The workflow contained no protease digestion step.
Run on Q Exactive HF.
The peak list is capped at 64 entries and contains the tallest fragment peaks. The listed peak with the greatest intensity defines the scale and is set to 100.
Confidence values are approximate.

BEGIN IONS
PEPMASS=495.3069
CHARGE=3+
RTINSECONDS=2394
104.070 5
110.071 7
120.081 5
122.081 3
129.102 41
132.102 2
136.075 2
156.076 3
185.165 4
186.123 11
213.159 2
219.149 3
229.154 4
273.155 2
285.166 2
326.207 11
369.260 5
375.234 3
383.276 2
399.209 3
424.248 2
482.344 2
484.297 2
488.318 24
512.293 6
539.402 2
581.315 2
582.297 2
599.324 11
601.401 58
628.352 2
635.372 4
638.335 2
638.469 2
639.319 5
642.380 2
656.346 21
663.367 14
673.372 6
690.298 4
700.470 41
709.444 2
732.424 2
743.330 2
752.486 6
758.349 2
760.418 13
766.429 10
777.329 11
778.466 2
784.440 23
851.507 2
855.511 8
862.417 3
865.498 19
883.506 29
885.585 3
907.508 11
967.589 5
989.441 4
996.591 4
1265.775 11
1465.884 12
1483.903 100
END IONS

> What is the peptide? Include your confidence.
QRNLSGKVILRVT [99%]

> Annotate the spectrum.
185.165 internal VI-CO; 186.123 internal GK; 213.159 internal VI; 273.155 internal SGK; 285.166 b2; 369.260 internal LRV; 375.234 y3; 383.276 internal ILR; 399.209 b3; 482.344 internal VILR; 484.297 a4; 488.318 y4; 512.293 b4; 581.315 b5-H2O; 582.297 b5-NH3; 599.324 b5; 601.401 y5; 628.352 a6; 638.335 b6-H2O; 639.319 b6-NH3; 656.346 b6; 700.470 y6; 766.429 b7-H2O; 784.440 b7; 855.511 a8; 865.498 b8-H2O; 883.506 b8; 885.585 y8; 996.591 b9; 1265.775 b11; 1483.903 precursor

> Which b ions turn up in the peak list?
b2, b3, b4, b5, b6, b7, b8, b9 and b11.

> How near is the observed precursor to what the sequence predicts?
The calculated m/z equals 495.3071; accordingly, the error equals -0.4 ppm.